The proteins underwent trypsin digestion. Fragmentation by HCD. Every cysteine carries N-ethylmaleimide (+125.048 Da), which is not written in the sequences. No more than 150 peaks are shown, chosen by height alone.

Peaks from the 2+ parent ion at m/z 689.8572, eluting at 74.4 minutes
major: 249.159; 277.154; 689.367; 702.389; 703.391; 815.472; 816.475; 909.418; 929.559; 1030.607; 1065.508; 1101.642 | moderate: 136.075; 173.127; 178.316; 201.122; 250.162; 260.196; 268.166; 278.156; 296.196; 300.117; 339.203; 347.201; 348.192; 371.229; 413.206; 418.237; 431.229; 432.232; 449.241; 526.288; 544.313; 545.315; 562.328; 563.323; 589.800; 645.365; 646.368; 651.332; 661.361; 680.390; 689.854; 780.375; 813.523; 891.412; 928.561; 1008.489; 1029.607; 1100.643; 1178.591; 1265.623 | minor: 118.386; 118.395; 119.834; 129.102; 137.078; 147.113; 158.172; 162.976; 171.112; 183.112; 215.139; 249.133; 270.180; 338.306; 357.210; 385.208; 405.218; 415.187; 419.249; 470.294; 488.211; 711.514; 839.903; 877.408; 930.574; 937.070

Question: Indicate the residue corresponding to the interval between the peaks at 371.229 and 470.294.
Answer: gap=99.065; residue=valine (V); residue mass=99.068

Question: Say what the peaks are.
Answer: y1 +K 147.11 | y2 +L 260.20 | y5 +FED 651.33 | y6 +E 780.38 | y7 +E 909.42 | y8 +V 1008.49 | y9 +G 1065.51 | y10 +I 1178.59 | y10++ 589.80 | y11 +S 1265.62 | b2 +LS 201.12 | b4 +IG 371.23 | b5 +V 470.29 | y1-H2O 129.10 | y3-H2O 357.21 | y7-H2O 891.41 | b2-H2O 183.11 | b3-H2O 296.20 | a2 173.13 | parent++ 689.85 | IGV internal 270.18

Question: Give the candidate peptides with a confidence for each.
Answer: {"LSIGVEEFEDLK": "secure"}

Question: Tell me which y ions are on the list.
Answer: y1, y2, y5, y6, y7, y8, y9, y10 and y11.

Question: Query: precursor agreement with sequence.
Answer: Since the calculated m/z is 689.8587, the error works out to -2.1 ppm.

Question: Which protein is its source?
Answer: Cystathionine gamma-synthase (AAT19DRAFT_16725, A0A2T0A462, Rhodotorula toruloides), residues 365 to 376.